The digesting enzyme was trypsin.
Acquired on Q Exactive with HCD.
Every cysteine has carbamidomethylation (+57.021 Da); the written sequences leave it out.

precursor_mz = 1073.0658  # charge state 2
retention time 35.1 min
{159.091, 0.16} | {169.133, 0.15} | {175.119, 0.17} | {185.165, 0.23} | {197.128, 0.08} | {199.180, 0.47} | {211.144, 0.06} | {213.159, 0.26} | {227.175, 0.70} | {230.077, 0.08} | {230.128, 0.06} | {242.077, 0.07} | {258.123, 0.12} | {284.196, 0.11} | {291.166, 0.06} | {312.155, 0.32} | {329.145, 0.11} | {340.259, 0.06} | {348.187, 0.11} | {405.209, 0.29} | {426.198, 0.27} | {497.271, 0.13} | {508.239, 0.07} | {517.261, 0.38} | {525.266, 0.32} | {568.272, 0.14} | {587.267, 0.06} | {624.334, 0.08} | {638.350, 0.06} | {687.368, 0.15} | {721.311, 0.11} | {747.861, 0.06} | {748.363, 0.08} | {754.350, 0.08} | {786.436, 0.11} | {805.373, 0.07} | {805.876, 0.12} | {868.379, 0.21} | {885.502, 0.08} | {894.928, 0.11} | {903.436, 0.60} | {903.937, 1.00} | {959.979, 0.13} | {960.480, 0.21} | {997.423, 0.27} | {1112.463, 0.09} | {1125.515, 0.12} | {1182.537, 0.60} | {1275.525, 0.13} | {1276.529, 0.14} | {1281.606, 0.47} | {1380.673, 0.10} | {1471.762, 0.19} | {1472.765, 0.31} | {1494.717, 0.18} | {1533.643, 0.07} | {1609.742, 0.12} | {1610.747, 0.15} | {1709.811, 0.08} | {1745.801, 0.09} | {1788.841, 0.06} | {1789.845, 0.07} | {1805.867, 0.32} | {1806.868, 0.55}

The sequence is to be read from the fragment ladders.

From precursor m/z 1073.0658 and charge 2+, the neutral mass comes to 2144.117 Da.

y ladder, starting at 19.018 for water plus a proton, read from the C-terminus:
y1 175.119: +156.101 = R
y3 405.209: +230.090 = a gap, perhaps E + T, or M + V
y? 721.311: +316.102 = an unresolved gap
y? 868.379: +147.068 = F
y? 997.423: +129.044 = E
y? 1125.515: +128.092 = K
y? 1182.537: +57.022 = G
y? 1281.606: +99.069 = V
y? 1380.673: +99.067 = V
y? 1494.717: +114.044 = N
y? 1609.742: +115.025 = D
y? 1805.867: +196.125 = a gap, perhaps P + V
MH+ exceeds the last y ion by 339.26, corresponding to an unresolved gap

Reading the b ions from the N-terminus, with a proton (1.007) as the start:
b2 227.175: +226.168 = possibly L/I + L/I
b3 340.259: +113.084 = L/I

Partial sequence: (226.168 Da)L(196.125 Da)DNVVGKEF(316.102 Da)(230.090 Da)R. Mass does not tell L from I, so L stands for either.

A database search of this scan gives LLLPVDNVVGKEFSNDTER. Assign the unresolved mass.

226.168 = LL (calculated 226.168)
196.125 = PV (calculated 196.121)
316.102 = SND (calculated 316.102)
230.090 = TE (calculated 230.090)
Total: 2144.111 Da calculated, 2144.117 Da from the precursor.

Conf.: high
Matched peaks:
903.937  y16++ iso1
227.175  b2
1182.537  y10
903.436  y16++
1806.868  y16 iso1
199.180  a2
1281.606  y11
1805.867  y16
312.155  int. PVD
525.266  int. PVDNV
405.209  y3
997.423  y8
426.198  int. PVDN
960.480  y17++ iso1
868.379  y7
1494.717  y13
175.119  y1
169.133  int. PV-CO
1610.747  y14 iso1
959.979  y17++
1609.742  y14
805.876  y14++ iso1
1125.515  y9
329.145  int. VDN
721.311  y6
894.928  y16-NH3++
1380.673  y12
197.128  int. PV
624.334  int. PVDNVV
230.077  int. DN
748.363  y13++ iso1
1789.845  y16-NH3 iso1
805.373  y14++
747.861  y13++
211.144  int. LP
1788.841  y16-NH3
340.259  b3